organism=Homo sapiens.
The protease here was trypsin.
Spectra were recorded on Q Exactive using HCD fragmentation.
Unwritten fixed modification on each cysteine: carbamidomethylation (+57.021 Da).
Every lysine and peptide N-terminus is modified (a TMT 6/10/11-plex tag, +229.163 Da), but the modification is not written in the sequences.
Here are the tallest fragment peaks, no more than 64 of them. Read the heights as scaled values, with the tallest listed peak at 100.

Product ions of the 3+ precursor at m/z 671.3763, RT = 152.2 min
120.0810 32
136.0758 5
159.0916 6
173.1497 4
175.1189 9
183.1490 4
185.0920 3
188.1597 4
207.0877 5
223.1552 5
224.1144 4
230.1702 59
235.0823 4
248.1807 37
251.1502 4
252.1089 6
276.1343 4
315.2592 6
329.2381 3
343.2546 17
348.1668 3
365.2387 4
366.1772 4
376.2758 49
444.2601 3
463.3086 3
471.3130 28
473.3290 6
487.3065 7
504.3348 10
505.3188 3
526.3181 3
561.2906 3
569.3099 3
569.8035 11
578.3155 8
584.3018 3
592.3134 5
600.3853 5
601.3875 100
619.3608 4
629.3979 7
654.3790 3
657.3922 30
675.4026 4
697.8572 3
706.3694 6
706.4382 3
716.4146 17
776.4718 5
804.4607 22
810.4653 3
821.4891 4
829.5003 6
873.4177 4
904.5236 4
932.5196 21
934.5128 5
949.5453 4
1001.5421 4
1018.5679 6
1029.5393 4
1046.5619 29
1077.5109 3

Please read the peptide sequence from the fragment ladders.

For precursor m/z 671.3763 and charge 3+: neutral mass 2011.107 Da.

y ladder, starting at 19.018 for water plus a proton, read from the C-terminus:
y1 376.2758: +357.2580 = K(+229.16)
y2 504.3348: +128.0590 = Q
y3 601.3875: +97.0527 = P
y4 716.4146: +115.0271 = D
y5 829.5003: +113.0857 = L/I
From the final y ion to the whole peptide (MH+): 1182.61 = an unresolved gap

b ions in order from the N-terminus, measured from a proton (1.007):
b1 343.2546: +342.2473 = L/I with the terminal +229.16
b2 471.3130: +128.0584 = Q
b3 657.3922: +186.0792 = W
b4 804.4607: +147.0685 = F
b5 932.5196: +128.0589 = Q
b6 1046.5619: +114.0423 = N

From b 1046.5619, y 829.5003 and the neutral mass: 137.06 = H

Assigned peptide LQWFQNHLDPQK, theoretical mass 2011.105 Da. Caveat: nothing in these steps tells L from I.

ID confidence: 99%
Labelled peaks: y3 = 601.3875, intact tag = 230.1702, y1 = 376.2758, imm F = 120.0810, b3 = 657.3922, b6 = 1046.5619, b2 = 471.3130, b4 = 804.4607, b5 = 932.5196, b1 = 343.2546, y4 = 716.4146, y2 = 504.3348, y2-NH3 = 487.3065, a3 = 629.3979, a1 = 315.2592, imm W = 159.0916, a6 = 1018.5679, y5 = 829.5003, internal-NH = 252.1089, b9 2+ = 706.3694, b7 2+ = 592.3134, internal-HL-CO = 223.1552, internal-HL = 251.1502, internal-NH-CO = 224.1144, a5 = 904.5236, internal-FQ = 276.1343, internal-HLD = 366.1772, b6-NH3 = 1029.5393, b9-NH3 2+ = 697.8572